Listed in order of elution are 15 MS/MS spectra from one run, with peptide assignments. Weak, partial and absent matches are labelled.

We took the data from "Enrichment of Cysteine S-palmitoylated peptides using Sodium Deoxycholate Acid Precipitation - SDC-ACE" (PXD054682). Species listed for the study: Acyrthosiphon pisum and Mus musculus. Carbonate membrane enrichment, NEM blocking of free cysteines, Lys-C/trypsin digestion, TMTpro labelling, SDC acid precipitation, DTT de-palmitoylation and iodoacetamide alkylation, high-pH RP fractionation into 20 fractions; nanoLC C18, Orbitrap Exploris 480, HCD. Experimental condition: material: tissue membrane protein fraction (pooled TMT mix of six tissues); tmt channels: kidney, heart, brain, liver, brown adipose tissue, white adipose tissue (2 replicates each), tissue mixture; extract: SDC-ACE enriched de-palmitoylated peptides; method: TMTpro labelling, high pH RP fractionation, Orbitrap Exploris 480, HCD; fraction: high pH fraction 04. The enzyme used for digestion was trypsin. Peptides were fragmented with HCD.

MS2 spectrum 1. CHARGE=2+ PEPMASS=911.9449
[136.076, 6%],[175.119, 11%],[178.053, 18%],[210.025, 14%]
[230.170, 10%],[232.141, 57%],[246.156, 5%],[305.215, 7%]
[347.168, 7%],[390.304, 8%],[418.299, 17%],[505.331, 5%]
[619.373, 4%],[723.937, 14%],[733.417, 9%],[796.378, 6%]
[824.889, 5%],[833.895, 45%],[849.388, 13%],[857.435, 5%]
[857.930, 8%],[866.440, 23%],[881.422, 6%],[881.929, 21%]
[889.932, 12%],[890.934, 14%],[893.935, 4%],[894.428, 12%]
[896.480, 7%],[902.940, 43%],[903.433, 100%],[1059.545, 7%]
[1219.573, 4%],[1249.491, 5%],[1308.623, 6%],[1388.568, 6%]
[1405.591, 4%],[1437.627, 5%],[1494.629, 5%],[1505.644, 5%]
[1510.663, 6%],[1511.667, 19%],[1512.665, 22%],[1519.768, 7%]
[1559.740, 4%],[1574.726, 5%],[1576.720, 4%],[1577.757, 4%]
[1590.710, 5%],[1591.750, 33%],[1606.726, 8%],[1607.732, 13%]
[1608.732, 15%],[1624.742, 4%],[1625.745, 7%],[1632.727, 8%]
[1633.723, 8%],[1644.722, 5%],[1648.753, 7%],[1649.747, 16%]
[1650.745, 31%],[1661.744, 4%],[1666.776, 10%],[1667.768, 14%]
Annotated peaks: imm. Y 136.076; y1+ 175.119; y2+ 232.141; intact tag 305.215; y3+ 347.168; a1+ 390.304; b1+ 418.299; b2+ 505.331; b3+ 619.373; b4+ 733.417; b10++ 796.378; b11++ 824.889; b5+ 896.480; precursor-H2O++ 902.940; precursor-NH3++ 903.433; b6+ 1059.545; b7+ 1219.573; y11-NH3+ 1388.568; y11+ 1405.591; b10-NH3+ 1574.726; b10+ 1591.750
What it could be:
1) [+304.2071]-LSNNYYC[+57.0215]TRDGR (confidence 99%)
Measured neutral mass: 1821.875 Da

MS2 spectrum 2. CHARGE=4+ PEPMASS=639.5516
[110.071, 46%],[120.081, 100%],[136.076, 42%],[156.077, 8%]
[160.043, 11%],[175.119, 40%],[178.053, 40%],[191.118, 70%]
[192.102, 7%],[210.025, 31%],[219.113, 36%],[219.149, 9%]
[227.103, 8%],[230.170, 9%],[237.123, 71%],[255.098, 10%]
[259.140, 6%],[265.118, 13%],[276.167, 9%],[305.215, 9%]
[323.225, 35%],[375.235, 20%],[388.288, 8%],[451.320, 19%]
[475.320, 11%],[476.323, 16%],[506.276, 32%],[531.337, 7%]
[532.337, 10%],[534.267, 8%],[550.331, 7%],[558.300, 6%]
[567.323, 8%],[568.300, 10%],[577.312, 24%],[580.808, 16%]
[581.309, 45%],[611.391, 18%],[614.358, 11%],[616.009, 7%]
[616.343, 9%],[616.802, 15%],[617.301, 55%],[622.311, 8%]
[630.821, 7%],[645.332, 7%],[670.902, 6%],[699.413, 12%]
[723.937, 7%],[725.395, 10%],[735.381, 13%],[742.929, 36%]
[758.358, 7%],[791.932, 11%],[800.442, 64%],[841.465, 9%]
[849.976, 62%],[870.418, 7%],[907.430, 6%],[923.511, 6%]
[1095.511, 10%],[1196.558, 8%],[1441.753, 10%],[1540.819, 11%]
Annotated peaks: imm. H 110.071; imm. F 120.081; imm. Y 136.076; y1+ 175.119; y2-NH3+ 259.140; y2+ 276.167; intact tag 305.215; y3+ 375.235; y4+ 506.276; y5+ 577.312; y7+ 735.381; y9+ 907.430; y11+ 1095.511; y12+ 1196.558
What it could be:
1) [+304.2071]-TYFSC[+57.0215]TSAHTSTGDGTAMVTR (confidence 90%)
Measured neutral mass: 2554.177 Da

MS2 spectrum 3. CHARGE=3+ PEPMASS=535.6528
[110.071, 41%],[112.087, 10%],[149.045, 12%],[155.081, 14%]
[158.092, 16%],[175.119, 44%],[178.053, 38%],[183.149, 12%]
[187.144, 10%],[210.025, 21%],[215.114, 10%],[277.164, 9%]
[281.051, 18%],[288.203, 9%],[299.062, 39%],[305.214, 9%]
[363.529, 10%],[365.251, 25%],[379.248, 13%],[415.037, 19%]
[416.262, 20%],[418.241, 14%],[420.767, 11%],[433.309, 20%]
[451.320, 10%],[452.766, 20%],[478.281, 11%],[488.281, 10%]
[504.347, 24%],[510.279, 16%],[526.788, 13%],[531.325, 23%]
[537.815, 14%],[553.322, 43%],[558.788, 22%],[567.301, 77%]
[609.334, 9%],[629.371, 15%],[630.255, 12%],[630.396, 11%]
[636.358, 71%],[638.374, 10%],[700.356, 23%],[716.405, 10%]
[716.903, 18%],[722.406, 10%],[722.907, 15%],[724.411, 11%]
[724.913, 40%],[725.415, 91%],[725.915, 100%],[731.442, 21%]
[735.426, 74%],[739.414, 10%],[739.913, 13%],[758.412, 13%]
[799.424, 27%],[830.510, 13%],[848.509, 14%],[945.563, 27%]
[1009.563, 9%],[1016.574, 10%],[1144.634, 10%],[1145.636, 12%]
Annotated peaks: imm. R-NH3 112.087; y1-NH3+ 158.092; y1+ 175.119; y2-NH3+ 215.114; intact tag 305.214; y4+ 418.241; b6++ 488.281; y5+ 531.325; b7++ 537.815; b3-NH3+ 629.371; y6+ 630.396; y7+ 731.442; b4-NH3+ 758.412; y8+ 830.510; y10+ 1016.574; y11+ 1144.634; y11+ iso1 1145.636
What it could be:
1) [+304.2071]-RQGEVTVLSVGR (confidence 99%)
Measured neutral mass: 1603.937 Da

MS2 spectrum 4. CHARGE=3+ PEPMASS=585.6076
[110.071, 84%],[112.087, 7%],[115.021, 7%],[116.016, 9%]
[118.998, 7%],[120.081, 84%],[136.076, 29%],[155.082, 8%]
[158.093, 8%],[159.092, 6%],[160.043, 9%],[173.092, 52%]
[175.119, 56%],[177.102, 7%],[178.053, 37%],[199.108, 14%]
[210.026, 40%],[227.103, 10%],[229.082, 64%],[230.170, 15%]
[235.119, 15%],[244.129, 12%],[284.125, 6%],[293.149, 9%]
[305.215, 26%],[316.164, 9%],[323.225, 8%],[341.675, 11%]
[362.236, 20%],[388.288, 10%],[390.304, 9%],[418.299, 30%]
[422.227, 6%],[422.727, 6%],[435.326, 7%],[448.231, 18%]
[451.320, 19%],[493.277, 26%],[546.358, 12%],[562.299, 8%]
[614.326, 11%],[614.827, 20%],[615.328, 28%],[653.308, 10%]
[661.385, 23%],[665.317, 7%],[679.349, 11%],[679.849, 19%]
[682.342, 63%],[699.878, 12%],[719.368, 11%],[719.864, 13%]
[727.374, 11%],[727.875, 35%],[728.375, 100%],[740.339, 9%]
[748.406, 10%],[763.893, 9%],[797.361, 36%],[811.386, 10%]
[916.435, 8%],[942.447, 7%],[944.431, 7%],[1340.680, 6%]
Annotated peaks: imm. H 110.071; imm. R-NH3 112.087; imm. F 120.081; y1-NH3+ 158.093; imm. W 159.092; y1+ 175.119; y4++ 293.149; intact tag 305.215; y5++ 341.675; b1+ 362.236; y3+ 448.231; b2+ 493.277; b3+ 653.308; y5-NH3+ 665.317; y5+ 682.342; b4+ 740.339; b5+ 797.361; y6+ 811.386; a6+ 916.435; b6+ 944.431
What it could be:
1) [+304.2071]-GMC[+57.0215]SGFEPHSWR (confidence 99%)
Measured neutral mass: 1753.801 Da

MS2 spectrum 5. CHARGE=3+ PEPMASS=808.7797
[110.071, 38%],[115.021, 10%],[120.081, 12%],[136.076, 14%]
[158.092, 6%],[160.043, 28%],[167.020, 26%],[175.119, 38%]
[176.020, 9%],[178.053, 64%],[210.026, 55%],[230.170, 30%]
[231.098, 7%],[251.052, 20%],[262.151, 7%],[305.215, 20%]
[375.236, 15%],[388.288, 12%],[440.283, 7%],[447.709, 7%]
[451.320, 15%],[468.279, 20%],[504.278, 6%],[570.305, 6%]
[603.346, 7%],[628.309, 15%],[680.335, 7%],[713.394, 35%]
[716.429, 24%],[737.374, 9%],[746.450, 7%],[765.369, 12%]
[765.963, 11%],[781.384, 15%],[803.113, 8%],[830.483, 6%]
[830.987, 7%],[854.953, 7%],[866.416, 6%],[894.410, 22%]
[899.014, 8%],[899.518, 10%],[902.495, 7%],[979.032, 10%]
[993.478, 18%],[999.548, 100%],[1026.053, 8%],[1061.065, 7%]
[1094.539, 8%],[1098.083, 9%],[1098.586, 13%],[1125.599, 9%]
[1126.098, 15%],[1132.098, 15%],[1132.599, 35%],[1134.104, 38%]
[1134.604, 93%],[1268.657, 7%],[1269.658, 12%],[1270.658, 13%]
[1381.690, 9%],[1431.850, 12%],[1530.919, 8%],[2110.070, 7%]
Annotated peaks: imm. H 110.071; imm. Y 136.076; y1-NH3+ 158.092; y1+ 175.119; y2+ 262.151; intact tag 305.215; y3+ 375.236; a1+ 440.283; b4++ 447.709; b1+ 468.279; y4+ 504.278; y5+ 603.346; b2+ 628.309; b6++ 713.394; y6+ 716.429; a3+ 737.374; b3+ 765.369; y11++ 765.963; y12++ 830.483; y12++ iso1 830.987; b9++ 854.953; a4+ 866.416; b4+ 894.410; y13++ 899.014; y13++ iso1 899.518; y8+ 902.495; y14++ 979.032; b5+ 993.478; y9+ 999.548; b14++ 1125.599; b14++ iso1 1126.098; y10+ 1431.850; y11+ 1530.919
What it could be:
1) [+304.2071]-YC[+57.0215]HEVK[+304.2071]PGEIVEISR (confidence 99%)
Measured neutral mass: 2423.317 Da

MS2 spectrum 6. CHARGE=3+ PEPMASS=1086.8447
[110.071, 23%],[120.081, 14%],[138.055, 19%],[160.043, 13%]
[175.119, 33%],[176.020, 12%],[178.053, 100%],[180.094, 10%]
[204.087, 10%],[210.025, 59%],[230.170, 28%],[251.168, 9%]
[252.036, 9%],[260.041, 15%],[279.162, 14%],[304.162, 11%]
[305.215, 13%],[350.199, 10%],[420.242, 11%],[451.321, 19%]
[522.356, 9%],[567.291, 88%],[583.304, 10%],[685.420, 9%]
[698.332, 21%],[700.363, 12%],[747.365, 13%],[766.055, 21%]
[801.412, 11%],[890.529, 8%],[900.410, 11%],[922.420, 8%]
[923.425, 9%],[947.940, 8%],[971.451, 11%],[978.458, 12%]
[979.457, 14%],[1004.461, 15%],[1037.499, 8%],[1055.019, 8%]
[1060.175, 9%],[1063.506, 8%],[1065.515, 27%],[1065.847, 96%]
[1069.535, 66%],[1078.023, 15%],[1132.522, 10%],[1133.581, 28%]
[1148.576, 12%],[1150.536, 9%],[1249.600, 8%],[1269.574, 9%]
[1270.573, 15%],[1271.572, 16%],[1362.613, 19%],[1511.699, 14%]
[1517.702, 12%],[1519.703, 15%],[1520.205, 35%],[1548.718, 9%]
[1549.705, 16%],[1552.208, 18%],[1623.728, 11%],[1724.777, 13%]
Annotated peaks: y1+ 175.119; y2+ 304.162; intact tag 305.215; b2+ 583.304; b3+ 698.332; y6+ 747.365; b5+ 900.410; b6+ 971.451; y9+ 1004.461; precursor-CH4SO+++ 1065.515; precursor-CH4SO+++ iso1 1065.847; y10+ 1132.522; y12+ 1362.613; y14+ 1548.718
What it could be:
1) [+304.2071]-YDDMAAC[+57.0215]M[+15.9949]K[+304.2071]SVTEQGAELSNEER (confidence 90%)
Measured neutral mass: 3257.512 Da

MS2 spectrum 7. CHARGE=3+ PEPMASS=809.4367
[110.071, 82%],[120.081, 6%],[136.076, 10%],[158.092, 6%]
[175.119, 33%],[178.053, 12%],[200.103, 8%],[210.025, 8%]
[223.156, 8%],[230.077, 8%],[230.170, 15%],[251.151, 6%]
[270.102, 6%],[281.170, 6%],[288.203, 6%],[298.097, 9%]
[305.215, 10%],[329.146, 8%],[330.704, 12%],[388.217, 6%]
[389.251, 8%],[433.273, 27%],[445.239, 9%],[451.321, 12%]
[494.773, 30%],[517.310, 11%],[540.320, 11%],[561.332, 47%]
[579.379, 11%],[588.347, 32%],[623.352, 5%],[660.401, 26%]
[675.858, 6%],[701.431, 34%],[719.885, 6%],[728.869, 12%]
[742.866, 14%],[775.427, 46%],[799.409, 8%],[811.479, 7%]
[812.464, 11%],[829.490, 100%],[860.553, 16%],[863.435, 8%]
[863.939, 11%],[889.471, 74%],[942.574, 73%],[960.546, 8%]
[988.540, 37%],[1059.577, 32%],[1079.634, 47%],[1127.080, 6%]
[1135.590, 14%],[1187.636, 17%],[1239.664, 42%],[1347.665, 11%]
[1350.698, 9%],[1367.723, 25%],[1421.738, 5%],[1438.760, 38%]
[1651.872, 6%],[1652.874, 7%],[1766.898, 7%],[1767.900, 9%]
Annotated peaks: imm. H 110.071; y1-NH3+ 158.092; y1+ 175.119; AQ internal 200.103; HI-CO internal 223.156; DN internal 230.077; HI internal 251.151; C[+57.0215]H-CO internal 270.102; y2+ 288.203; C[+57.0215]H internal 298.097; intact tag 305.215; VDN internal 329.146; y3+ 389.251; b1+ 433.273; y4+ 517.310; y9++ 540.320; b2+ 561.332; y5+ 588.347; b3+ 660.401; y11-NH3++ 675.858; y6+ 701.431; y12++ 719.885; b10++ 742.866; b4+ 775.427; b11++ 799.409; y7-H2O+ 811.479; y7-NH3+ 812.464; y7+ 829.490; b12++ 863.435; b12++ iso1 863.939; b5+ 889.471; y8+ 942.574; a6+ 960.546; b6+ 988.540; b7+ 1059.577; y9+ 1079.634; b8+ 1187.636; y10+ 1239.664; b9+ 1347.665; y11-NH3+ 1350.698; y11+ 1367.723; y12-NH3+ 1421.738; y12+ 1438.760; y14+ 1651.872; y14+ iso1 1652.874; y15+ 1766.898; y15+ iso1 1767.900
What it could be:
1) [+304.2071]-QQVDNVAQC[+57.0215]HIQLAQTLR (confidence 99%)
Measured neutral mass: 2425.288 Da

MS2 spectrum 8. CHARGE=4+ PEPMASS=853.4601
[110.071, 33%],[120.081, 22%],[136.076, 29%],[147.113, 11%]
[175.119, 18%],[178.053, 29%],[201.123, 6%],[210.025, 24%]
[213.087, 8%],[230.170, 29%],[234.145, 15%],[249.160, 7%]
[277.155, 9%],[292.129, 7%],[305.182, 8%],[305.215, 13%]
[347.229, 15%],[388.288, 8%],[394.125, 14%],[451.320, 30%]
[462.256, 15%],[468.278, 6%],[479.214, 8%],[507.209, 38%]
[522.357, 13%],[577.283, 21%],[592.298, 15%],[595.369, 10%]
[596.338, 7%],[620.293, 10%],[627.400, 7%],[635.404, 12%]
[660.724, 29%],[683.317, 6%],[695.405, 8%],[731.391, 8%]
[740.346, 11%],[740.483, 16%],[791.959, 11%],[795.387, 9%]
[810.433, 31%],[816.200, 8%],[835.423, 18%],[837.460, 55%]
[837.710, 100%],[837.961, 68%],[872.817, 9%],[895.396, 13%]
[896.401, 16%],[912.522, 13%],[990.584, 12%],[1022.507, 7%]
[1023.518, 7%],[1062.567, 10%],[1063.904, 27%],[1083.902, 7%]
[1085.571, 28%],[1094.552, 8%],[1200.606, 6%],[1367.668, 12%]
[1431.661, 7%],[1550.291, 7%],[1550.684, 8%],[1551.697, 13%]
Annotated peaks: imm. Y 136.076; intact tag 305.215; y1+ 451.320; y2+ 522.357; y11+++ 660.724; b4-CH4SO+ 731.391; y8++ 791.959; b4+ 795.387; precursor-CH4SO++++ 837.460; precursor-CH4SO++++ iso1 837.710; precursor-CH4SO++++ iso2 837.961; y17+++ 872.817; y11++ 990.584; b10-CH4SO+ 1367.668; b10+ 1431.661
What it could be:
1) [+304.2071]-M[+15.9949]EVDYSATVDQRLPEC[+57.0215]EK[+304.2071]LAK[+304.2071] (confidence 90%)
Measured neutral mass: 3409.811 Da

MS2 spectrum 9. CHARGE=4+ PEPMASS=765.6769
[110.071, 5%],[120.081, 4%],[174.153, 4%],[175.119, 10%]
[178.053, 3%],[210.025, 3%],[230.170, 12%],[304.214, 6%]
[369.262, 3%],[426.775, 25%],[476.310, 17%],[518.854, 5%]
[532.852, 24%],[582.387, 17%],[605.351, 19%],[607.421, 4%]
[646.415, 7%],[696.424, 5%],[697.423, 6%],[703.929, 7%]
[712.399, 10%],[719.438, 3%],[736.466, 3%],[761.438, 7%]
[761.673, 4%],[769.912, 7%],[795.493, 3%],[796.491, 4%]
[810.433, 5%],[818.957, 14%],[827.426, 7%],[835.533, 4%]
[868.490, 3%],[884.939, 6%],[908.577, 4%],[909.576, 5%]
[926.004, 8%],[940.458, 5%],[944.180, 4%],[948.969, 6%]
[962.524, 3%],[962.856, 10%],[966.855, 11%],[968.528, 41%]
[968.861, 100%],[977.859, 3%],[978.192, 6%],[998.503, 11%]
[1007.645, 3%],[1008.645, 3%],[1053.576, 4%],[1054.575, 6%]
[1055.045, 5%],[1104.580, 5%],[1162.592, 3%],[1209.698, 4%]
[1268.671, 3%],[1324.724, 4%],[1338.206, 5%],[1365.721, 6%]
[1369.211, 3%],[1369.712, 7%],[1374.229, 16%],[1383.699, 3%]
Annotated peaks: y1+ 175.119; y2++ 304.214; b1++ 369.262; b2++ 426.775; b3++ 476.310; b4++ 532.852; b5++ 582.387; y7++ 605.351; y2+ 607.421; b6++ 646.415; b7++ 703.929; y9++ 712.399; y3-NH3+ 719.438; y3+ 736.466; b8++ 761.438; y10++ 769.912; b9++ 818.957; y11++ 827.426; y4+ 835.533; b10++ 868.490; y12++ 884.939; b11++ 926.004; y13-NH3++ 940.458; y13++ 948.969; b17+++ 962.524; y14++ 998.503; y15++ 1055.045; y16++ 1104.580; y7+ 1209.698; y8+ 1324.724
What it could be:
1) [+304.2071]-K[+304.2071]DVIVQDDDVDC[+57.0215]TLVEK[+304.2071]R (confidence 99%)
Measured neutral mass: 3058.678 Da

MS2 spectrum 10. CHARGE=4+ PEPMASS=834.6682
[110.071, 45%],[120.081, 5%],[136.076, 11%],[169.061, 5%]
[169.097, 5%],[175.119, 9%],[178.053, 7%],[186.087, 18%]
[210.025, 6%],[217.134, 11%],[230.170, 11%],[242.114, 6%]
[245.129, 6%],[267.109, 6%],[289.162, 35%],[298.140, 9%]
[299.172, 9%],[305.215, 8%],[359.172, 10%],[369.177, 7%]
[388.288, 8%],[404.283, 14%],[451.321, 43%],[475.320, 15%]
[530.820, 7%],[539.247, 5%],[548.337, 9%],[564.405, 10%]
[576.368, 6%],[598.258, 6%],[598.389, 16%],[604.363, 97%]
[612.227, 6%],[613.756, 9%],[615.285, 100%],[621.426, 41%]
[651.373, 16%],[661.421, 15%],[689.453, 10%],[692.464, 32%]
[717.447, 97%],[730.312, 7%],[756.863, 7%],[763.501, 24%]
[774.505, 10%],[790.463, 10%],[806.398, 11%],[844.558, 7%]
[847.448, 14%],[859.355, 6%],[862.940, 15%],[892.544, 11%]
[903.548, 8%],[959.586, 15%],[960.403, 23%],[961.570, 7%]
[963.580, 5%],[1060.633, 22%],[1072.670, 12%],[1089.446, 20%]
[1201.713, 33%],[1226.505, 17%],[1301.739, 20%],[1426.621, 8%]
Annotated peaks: imm. H 110.071; imm. F 120.081; intact tag 305.215; y1+ 451.321; y2+ 598.389; b10++ 756.863; b11++ 806.398; b5+ 847.448; b12++ 862.940
What it could be:
1) [+304.2071]-ALENDPDC[+57.0215]RHVIPM[+15.9949]NPNTDDLFK[+304.2071] (confidence 90%)
Measured neutral mass: 3334.644 Da

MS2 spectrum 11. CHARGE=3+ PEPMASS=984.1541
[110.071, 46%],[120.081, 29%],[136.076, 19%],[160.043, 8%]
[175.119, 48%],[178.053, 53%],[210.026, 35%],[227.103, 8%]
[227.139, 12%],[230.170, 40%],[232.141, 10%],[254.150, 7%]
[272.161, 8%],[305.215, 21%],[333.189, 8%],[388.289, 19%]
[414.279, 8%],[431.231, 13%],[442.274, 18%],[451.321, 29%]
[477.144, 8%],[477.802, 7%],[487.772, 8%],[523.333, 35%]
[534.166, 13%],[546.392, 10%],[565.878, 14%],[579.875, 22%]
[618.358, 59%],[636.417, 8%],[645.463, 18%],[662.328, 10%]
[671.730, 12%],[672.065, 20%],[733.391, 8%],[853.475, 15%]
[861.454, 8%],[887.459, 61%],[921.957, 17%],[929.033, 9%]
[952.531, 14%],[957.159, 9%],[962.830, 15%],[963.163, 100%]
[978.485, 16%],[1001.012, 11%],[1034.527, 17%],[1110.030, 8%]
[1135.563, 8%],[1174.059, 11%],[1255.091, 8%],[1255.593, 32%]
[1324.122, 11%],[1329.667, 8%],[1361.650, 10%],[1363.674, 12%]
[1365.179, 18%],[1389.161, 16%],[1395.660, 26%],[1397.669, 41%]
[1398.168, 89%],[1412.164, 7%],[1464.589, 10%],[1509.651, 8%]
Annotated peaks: imm. H 110.071; imm. Y 136.076; y1+ 175.119; intact tag 305.215; a1+ 414.279; b4++ 431.231; b1+ 442.274; b5++ 487.772; b3+ 733.391; b4+ 861.454; precursor-NH3+++ 978.485; y20++ 1255.091
What it could be:
1) [+304.2071]-HYQQLLQSLEQGEQEESRC[+57.0215]QR (confidence 90%)
Measured neutral mass: 2949.440 Da

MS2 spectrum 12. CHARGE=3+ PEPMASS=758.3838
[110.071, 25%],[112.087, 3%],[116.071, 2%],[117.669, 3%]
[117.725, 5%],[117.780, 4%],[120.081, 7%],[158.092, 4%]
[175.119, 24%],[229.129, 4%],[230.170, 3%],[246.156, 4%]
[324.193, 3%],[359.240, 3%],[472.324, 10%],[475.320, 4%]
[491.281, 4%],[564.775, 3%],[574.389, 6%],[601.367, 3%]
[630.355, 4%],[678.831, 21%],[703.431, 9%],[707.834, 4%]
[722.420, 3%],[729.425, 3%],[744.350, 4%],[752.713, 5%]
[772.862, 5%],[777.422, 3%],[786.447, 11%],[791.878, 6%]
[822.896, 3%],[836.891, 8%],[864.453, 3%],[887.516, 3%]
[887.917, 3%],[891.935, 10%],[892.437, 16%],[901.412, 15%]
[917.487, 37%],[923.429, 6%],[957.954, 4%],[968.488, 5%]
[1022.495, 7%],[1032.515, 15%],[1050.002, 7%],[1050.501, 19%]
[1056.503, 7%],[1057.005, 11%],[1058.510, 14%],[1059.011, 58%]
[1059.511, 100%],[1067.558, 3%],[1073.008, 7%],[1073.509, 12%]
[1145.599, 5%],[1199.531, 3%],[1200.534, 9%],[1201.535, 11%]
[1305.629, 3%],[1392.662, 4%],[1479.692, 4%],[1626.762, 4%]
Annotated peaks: imm. R-NH3 112.087; imm. F 120.081; y1-NH3+ 158.092; y1+ 175.119; y2-NH3+ 229.129; y2+ 246.156; b3++ 324.193; y3+ 359.240; y4+ 472.324; b2+ 491.281; b7++ 564.775; y5+ 601.367; b3-NH3+ 630.355; b9++ 678.831; y6+ 729.425; b10++ 744.350; precursor-NH3+++ 752.713; b11++ 772.862; b4-NH3+ 777.422; y7+ 786.447; b12++ 836.891; b5-NH3+ 864.453; y15++ 891.935; y15++ iso1 892.437; b13++ 901.412; y8+ 917.487; b14++ 957.954; y9+ 1032.515; y10+ 1145.599; y11+ 1305.629; y12+ 1392.662; y13+ 1479.692; y14+ 1626.762
What it could be:
1) [+304.2071]-ADRFSSC[+57.0215]IDMGQELLAR (confidence 99%)
Measured neutral mass: 2272.130 Da

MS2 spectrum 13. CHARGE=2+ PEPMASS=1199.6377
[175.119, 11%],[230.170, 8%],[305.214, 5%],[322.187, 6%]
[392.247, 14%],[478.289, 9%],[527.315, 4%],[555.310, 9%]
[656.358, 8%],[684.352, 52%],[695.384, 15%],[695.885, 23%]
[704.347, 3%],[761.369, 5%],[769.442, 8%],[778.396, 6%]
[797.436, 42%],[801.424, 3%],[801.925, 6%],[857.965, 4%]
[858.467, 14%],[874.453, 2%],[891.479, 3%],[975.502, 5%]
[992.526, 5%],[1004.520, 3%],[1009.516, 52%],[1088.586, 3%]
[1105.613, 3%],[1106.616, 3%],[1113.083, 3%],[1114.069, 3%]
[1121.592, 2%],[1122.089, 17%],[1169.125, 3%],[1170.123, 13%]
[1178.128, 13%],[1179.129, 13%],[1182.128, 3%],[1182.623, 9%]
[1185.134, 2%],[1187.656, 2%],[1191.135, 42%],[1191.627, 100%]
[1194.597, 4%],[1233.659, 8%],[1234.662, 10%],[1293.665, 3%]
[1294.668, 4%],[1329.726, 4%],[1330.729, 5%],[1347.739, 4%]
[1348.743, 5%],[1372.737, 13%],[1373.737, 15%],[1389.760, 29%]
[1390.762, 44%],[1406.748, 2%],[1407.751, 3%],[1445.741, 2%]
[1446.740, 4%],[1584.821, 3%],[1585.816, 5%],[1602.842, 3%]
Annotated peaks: y1+ 175.119; intact tag 305.214; y2+ 322.187; b1+ 392.247; y3+ 478.289; a2+ 527.315; b2+ 555.310; a3+ 656.358; b3+ 684.352; y12++ 695.384; y12++ iso1 695.885; y5-NH3+ 704.347; y6-NH3+ 761.369; a4+ 769.442; y6+ 778.396; b4+ 797.436; y14++ 801.424; y15++ 857.965; y7-NH3+ 874.453; y7+ 891.479; y8-NH3+ 975.502; y8+ 992.526; b6+ 1009.516; y9-NH3+ 1088.586; y9+ 1105.613; y9+ iso1 1106.616; y10-NH3+ 1187.656; precursor-NH3++ 1191.135; precursor-NH3++ iso1 1191.627; b8+ 1194.597; b9+ 1293.665; b9+ iso1 1294.668; y12-NH3+ 1372.737; y12-NH3+ iso1 1373.737; y12+ 1389.760; y12+ iso1 1390.762; b10+ 1406.748; b10+ iso1 1407.751; y14-NH3+ 1584.821; y14-NH3+ iso1 1585.816
What it could be:
1) [+304.2071]-SYELPDGQVITIGNERFR (confidence 99%)
Measured neutral mass: 2397.261 Da

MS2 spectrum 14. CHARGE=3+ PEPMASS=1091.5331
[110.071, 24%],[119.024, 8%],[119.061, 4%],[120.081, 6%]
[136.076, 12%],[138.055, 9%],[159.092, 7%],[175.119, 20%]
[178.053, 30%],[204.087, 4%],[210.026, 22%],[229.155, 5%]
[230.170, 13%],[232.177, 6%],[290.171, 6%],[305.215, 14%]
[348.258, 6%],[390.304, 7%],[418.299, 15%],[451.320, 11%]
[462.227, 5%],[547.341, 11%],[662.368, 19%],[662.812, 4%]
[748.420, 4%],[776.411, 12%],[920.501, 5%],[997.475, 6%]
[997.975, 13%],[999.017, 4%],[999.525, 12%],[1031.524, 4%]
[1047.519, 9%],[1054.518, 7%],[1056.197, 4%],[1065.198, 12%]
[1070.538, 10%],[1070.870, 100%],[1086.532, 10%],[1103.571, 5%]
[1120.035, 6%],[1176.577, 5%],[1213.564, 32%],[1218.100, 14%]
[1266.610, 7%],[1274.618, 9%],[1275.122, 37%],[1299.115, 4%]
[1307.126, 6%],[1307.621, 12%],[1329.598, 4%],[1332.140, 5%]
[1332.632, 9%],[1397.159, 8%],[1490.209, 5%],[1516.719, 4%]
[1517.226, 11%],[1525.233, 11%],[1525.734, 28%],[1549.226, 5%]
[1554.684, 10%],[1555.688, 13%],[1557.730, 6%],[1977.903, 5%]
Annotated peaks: imm. Y 136.076; y1+ 175.119; intact tag 305.215; a1+ 390.304; b1+ 418.299; b2+ 547.341; y18++ 997.475; y18++ iso1 997.975; y11+ 1213.564; b19-NH3++ 1218.100; y14+ 1554.684; y14+ iso1 1555.688
What it could be:
1) [+304.2071]-LENNM[+15.9949]LMLPSVRPEDAGTYVC[+57.0215]TATNR (confidence 40%)
2) [+304.2071]-LENNMLM[+15.9949]LPSVRPEDAGTYVC[+57.0215]TATNR (confidence 20%)
Too few site-determining ions to place the modification firmly.
Measured neutral mass: 3271.577 Da

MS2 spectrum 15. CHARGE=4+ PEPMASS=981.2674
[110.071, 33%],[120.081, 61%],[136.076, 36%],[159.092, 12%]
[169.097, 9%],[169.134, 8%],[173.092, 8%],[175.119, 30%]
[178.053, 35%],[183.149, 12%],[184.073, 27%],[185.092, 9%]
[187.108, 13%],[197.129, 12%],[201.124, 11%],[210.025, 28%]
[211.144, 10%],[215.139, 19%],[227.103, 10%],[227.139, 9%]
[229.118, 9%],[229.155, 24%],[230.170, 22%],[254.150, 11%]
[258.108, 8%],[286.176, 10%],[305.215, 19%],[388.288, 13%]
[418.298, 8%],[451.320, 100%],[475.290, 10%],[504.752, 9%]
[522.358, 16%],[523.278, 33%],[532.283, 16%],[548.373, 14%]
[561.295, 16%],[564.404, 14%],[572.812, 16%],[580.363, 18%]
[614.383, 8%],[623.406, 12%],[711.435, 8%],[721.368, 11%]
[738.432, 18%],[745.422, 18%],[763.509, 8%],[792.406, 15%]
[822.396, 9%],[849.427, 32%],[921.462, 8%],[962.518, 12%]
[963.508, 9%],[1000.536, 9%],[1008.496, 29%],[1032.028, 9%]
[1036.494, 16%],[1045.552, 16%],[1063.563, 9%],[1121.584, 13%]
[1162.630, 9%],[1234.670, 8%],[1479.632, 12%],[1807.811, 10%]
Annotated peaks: imm. H 110.071; intact tag 305.215; y1+ 451.320; y2+ 522.358; y3+ 623.406; b4+ 721.368; y4+ 738.432; b5+ 792.406; b6+ 849.427; b7+ 962.518; y16++ 1032.028; b8-H2O+ 1045.552; b8+ 1063.563; b9+ 1162.630
What it could be:
1) [+304.2071]-SVDDAGITVIGELGLDPGLDHMLAM[+15.9949]ETIDTAK[+304.2071] (confidence 60%)
2) [+304.2071]-SVDDAGITVIGELGLDPGLDHM[+15.9949]LAMETIDTAK[+304.2071] (confidence 30%)
Too few site-determining ions to place the modification firmly.
Measured neutral mass: 3921.040 Da